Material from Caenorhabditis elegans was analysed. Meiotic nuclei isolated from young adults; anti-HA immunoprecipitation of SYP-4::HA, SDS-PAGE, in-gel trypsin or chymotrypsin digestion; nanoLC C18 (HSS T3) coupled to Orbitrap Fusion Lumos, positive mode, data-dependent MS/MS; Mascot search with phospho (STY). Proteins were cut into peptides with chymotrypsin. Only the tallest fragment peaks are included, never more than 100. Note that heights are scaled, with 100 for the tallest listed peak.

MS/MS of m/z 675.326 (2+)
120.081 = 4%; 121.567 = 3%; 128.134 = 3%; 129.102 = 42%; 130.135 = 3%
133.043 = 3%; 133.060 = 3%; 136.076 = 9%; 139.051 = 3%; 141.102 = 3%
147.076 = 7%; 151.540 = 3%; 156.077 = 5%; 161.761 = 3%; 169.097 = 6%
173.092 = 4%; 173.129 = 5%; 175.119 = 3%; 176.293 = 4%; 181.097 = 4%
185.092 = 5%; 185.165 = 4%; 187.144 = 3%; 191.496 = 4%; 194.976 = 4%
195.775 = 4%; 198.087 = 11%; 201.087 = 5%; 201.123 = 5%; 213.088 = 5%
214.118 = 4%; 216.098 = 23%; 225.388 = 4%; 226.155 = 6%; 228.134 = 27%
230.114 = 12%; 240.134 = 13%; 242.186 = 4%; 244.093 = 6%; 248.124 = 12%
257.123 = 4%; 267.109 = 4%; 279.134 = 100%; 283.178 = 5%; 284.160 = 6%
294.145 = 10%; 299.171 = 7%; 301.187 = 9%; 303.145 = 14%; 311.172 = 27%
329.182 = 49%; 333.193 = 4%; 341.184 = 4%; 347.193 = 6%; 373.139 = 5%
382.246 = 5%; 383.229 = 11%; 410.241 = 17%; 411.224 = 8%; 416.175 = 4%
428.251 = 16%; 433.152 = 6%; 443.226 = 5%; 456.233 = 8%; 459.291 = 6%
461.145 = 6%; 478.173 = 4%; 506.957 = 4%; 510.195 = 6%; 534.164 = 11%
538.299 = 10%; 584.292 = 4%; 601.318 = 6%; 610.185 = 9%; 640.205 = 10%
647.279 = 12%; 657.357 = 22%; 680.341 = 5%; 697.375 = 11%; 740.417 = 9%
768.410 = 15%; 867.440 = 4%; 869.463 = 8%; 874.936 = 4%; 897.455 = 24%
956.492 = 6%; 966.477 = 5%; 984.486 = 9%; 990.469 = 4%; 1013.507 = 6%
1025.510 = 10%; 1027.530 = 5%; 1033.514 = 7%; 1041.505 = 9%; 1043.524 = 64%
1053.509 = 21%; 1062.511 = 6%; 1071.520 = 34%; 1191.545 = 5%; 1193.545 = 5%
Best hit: ANNRQLAESSPY [99%]
Cleavages seen: 7 of 11
Protein: Histidine kinase/HSP90-like ATPase domain-containing protein (hsp-75, Q2L6Y6)
Location: 465-476
Species: Caenorhabditis elegans
Neutral mass: 1348.637 Da
Marked peaks: y2+ at 279.134, a10+ at 1043.524, b10+ at 1071.520, b8+ at 897.455, b10-H2O+ at 1053.509, b7+ at 768.410, b6+ at 697.375, a7+ at 740.417, imm(Y) at 136.076, b9+ at 984.486, a8+ at 869.463, b4+ at 456.233, a9+ at 956.492, b9-H2O+ at 966.477, b5+ at 584.292